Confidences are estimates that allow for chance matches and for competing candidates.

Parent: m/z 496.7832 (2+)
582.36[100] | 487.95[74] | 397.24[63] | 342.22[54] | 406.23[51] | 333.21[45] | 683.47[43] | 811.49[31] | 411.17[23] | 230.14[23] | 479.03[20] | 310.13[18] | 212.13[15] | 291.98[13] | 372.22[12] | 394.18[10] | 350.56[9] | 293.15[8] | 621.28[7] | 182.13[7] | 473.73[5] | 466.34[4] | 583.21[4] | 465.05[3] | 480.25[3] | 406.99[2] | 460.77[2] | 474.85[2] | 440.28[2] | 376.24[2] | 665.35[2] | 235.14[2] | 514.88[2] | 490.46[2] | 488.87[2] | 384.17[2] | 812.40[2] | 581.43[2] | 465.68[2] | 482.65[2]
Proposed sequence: [+229.1629]-AAPITQY - good
Intensity explained: 50%
From protein: Afamin (Afm, P36953)
Taxon: Rattus norvegicus
Measured neutral mass: 991.552 Da
Order not fixed by the main ion series: A1-A2, P3-I4
Ion assignments: {"182.13": "y1", "310.13": "y2", "372.22": "b2", "394.18": "y3-NH3", "411.17": "y3", "487.95": "precursor-H2O²⁺", "582.36": "b4", "583.21": "b4 iso1", "621.28": "y5", "665.35": "b5-H2O", "683.47": "b5", "811.49": "b6", "812.40": "b6 iso1"}

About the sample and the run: Biological source: Rattus norvegicus. Sample details: strain: Han Wistar (RjHan:WI); time: 12 weeks on diet; diet: CDAA and CSAA animals mixed in one TMT plex. The proteins had been digested by trypsin. Acquired on Orbitrap Fusion Lumos with CID. Expect fragment mass errors of up to 0.5 m/z.